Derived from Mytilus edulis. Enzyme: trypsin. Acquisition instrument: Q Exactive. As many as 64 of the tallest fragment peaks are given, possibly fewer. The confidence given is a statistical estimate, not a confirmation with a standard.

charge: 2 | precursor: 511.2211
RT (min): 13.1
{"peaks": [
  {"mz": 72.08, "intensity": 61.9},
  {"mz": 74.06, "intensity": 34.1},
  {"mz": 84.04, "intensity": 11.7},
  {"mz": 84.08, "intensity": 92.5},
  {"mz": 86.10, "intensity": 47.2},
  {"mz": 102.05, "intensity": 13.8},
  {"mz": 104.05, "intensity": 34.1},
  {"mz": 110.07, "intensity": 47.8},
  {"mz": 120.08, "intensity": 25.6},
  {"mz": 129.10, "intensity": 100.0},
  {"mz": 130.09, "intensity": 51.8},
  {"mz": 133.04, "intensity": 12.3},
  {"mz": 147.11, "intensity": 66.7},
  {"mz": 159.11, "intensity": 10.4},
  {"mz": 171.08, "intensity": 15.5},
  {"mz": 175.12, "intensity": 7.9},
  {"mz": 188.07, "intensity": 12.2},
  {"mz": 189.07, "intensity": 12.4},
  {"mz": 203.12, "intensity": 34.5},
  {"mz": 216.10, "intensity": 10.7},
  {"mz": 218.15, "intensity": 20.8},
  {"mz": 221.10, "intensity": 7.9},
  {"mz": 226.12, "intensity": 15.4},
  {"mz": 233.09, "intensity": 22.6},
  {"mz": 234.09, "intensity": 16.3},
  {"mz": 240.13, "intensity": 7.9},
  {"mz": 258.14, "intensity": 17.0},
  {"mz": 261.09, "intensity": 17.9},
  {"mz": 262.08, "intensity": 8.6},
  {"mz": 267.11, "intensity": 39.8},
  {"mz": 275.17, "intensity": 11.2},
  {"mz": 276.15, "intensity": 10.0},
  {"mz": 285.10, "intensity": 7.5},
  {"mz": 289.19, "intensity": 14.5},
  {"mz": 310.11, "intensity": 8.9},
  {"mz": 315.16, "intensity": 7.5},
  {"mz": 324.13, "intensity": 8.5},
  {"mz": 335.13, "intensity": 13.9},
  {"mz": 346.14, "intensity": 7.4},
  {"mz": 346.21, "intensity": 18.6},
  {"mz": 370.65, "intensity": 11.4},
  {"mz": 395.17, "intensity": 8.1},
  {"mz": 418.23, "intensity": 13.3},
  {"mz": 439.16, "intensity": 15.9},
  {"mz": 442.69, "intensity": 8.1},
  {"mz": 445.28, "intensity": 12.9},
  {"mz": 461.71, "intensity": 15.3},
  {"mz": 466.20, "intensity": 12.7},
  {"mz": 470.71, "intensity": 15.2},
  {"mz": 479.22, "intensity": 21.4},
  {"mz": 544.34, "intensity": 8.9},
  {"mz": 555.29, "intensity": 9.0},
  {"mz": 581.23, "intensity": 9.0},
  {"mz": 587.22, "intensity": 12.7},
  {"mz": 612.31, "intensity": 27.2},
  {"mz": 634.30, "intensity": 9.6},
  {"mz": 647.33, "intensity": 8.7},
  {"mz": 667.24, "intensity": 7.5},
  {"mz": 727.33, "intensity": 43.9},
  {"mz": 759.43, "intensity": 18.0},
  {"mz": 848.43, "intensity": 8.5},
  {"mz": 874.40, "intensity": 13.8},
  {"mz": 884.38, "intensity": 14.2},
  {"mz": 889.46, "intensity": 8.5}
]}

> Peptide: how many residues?
9 amino acid residues.

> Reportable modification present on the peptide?
Yes. To be listed: oxidation on M1.

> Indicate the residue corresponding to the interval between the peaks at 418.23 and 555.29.
The interval measures 137.06 and matches histidine (H), residue mass 137.06.

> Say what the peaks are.
y1-18	129.10
immonium K-17	84.08
y1	147.11
y1-17	130.09
immonium H	110.07
y7	727.33
a2	267.11
immonium M	104.05
y6	612.31
immonium F	120.08
p-64^2	479.22
y2	218.15
internal DGHE	439.16
y3	289.19
immonium E	102.05
y8	874.40
y4	418.23
immonium E-18	84.04
y5	555.29
internal DGH	310.11
internal GHE	324.13
internal GHEA	395.17
b3-64	346.14

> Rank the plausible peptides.
#1 M(+15.99)FDGHEAAK | high, 90%

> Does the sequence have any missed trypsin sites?
It has none.